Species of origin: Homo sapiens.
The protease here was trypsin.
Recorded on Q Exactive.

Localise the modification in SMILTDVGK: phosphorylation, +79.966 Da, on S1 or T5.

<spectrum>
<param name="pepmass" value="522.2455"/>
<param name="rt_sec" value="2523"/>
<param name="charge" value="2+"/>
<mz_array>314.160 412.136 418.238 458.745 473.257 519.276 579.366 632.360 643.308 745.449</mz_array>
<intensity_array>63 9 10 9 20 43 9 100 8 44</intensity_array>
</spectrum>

S1 bears the modification, and the peptide is S[Phospho]MILTDVGK. The observation of y5 at 519.276, y6 at 632.360 and y7 at 745.449 is consistent with S1 and inconsistent with T5.

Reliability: firm, 99%
Assignments: 632.360 -> y6; 745.449 -> y7; 519.276 -> y5; 473.257 -> precursor-H3PO4^2+; 418.238 -> y4; 412.136 -> b3; 643.308 -> b6-H3PO4